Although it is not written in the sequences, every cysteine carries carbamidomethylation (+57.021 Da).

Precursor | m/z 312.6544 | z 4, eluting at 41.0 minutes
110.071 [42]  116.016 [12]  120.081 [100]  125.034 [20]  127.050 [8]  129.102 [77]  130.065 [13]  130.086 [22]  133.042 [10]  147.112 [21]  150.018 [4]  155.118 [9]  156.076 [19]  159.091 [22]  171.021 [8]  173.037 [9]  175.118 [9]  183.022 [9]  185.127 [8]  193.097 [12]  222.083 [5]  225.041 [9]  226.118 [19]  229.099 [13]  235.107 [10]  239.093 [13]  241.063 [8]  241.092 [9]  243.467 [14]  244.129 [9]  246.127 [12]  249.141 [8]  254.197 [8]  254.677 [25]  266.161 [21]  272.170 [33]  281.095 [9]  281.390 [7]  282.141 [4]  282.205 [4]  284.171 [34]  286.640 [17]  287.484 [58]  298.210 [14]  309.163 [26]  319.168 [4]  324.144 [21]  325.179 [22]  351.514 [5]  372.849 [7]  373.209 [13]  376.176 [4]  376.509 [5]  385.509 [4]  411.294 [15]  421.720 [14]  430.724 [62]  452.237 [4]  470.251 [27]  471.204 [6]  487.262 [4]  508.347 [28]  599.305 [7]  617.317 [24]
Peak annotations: 110.07 [imm(H)], 120.08 [imm(F)], 129.10 [y1-H2O], 130.09 [y1-NH3], 133.04 [imm(C(cam))], 147.11 [y1], 159.09 [imm(W)], 244.13 [DK internal], 249.14 [y5³⁺], 266.16 [y2-H2O], 284.17 [y2], 287.48 [y6³⁺], 309.16 [y4²⁺], 324.14 [WH internal], 325.18 [y7³⁺], 373.21 [y5²⁺], 421.72 [y6-H2O²⁺], 430.72 [y6²⁺], 452.24 [y3-H2O], 470.25 [y3], 487.26 [y7²⁺], 599.31 [y4-H2O], 617.32 [y4]
Call: NCLDKFWHK
Confidence: near certain, 99%
Competing matches: none
Modifications: only the fixed ones | Monoisotopic mass: 1246.5917 Da | Intensity explained: 59% | Bond coverage: 7 of 8 | Measured neutral mass: 1246.588 Da | Order not fixed by the main ion series: N1-C2

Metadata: The sample material stems from Homo sapiens. The sample: extract: whole proteome; method: triplex SILAC (light/medium/heavy), basic reversed-phase fractionation, Q Exactive; silac mix: light lenalidomide 1 uM, medium lenalidomide 10 uM, heavy DMSO; fraction: 11. The peptide ions were fragmented by HCD.